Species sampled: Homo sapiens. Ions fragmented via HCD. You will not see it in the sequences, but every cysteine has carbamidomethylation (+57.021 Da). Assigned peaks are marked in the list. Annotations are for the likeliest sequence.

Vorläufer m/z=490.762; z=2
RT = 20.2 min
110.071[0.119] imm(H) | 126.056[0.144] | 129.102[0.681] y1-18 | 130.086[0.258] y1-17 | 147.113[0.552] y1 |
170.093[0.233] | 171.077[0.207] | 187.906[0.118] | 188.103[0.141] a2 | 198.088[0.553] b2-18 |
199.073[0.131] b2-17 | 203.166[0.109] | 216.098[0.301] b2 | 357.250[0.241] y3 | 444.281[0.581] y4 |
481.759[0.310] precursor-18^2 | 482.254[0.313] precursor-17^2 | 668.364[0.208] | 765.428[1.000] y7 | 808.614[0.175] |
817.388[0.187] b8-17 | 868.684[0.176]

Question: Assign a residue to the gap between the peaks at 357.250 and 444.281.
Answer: The observed gap, 87.031, agrees with the residue mass of serine (S), 87.032.

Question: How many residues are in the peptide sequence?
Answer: It contains 9 residues.

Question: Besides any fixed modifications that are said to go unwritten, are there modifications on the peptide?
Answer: No, none.

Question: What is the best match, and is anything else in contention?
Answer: QSPSHSPLK
Reliability: firm, 99%

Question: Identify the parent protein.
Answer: E3 ubiquitin-protein ligase MYLIP (MYLIP, Q8WY64), residues 344 to 352.

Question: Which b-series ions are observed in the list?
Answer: b2.

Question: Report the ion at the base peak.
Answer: At m/z 765.428: y7, corresponding to the last 7 residues (PSHSPLK), charge 1+.

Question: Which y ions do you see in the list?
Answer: y1, y3, y4 and y7.